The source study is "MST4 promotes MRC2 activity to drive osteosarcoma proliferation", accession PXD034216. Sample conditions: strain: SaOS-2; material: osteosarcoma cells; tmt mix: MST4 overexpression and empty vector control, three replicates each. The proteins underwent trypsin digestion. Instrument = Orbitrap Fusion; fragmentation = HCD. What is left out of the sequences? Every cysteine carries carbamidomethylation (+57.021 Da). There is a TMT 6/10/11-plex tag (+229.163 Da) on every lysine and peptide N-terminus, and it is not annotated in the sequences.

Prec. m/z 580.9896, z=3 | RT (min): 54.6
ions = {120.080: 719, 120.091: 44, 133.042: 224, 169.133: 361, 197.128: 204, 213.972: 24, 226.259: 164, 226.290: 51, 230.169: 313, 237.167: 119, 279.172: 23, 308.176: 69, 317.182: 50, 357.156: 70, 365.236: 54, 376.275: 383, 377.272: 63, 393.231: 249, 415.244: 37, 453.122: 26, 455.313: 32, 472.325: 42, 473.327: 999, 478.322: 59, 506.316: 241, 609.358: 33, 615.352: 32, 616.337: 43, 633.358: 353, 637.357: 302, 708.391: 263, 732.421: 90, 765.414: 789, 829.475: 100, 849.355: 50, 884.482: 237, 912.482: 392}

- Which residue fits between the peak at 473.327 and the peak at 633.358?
  Delta = 160.031; match: cysteine (C) with carbamidomethylation (residue mass 160.031).

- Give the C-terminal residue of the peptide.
  Lysine [K].

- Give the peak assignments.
  376.275 is y1 +K, 473.327 is y2 +P, 237.167 is y2 2+, 633.358 is y3 +C, 317.182 is y3 2+, 732.421 is y4 +V, 829.475 is y5 +P, 415.244 is y5 2+, 393.231 is b1 +Y, 506.316 is b2 +I, 637.357 is b3 +M, 708.391 is b4 +A, 765.414 is b5 +G, 912.482 is b6 +F, 455.313 is y2-H2O, 616.337 is y3-NH3, 365.236 is a1, 478.322 is a2, 609.358 is a3, 884.482 is a6, 169.133 is int. PV-CO, 197.128 is int. PV, 357.156 is int. PVC, 120.080 is imm(F), 133.042 is imm(C(cam)), 230.169 is tag ion

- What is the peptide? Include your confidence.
  YIMAGFPVCPK 99%